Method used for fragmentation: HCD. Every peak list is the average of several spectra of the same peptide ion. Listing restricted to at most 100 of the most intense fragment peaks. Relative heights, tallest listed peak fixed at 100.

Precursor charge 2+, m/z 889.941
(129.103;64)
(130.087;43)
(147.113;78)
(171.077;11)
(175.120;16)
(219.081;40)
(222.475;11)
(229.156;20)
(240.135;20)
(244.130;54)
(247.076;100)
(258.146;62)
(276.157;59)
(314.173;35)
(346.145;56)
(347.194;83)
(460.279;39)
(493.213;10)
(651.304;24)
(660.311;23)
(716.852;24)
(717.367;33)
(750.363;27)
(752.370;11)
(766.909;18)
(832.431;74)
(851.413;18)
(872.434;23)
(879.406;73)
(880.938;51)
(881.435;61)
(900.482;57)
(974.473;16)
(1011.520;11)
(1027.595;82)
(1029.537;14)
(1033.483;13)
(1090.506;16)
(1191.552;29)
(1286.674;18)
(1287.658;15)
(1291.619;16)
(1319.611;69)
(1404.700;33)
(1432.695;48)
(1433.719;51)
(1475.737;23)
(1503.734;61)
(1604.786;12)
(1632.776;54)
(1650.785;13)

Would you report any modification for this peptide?
No modification to report.

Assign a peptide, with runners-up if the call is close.
DMVFTREPGGTQLAEK, 99%

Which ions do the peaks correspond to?
129.103 [y1-H2O+] | 130.087 [y1-NH3+] | 147.113 [y1+] | 219.081 [a2+] | 247.076 [b2+] | 258.146 [y2-H2O+] | 276.157 [y2+] | 314.173 [internal LAE] | 346.145 [b3+] | 347.194 [y3+] | 460.279 [y4+] | 493.213 [b4+] | 651.304 [b12-H2O++] | 660.311 [b12++] | 716.852 [b13++] | 750.363 [b6+] | 752.370 [b14++] | 766.909 [y14++] | 832.431 [y15++] | 851.413 [a7+] | 879.406 [b7+] | 880.938 [parent-H2O++] | 881.435 [parent-NH3++] | 900.482 [y9+] | 1011.520 [y10-H2O+] | 1033.483 [b9+] | 1090.506 [b10+] | 1191.552 [b11+] | 1286.674 [y12+] | 1287.658 [y12+ isotope] | 1291.619 [a12+] | 1319.611 [b12+] | 1404.700 [a13+] | 1432.695 [b13+] | 1433.719 [b13+ isotope] | 1475.737 [a14+] | 1503.734 [b14+] | 1604.786 [a15+] | 1632.776 [b15+]

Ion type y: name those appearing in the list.
y1, y2, y3, y4, y9, y12, y14 and y15.

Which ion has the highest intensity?
m/z 247.076: b2+, the first 2 residues (DM), charge 1+.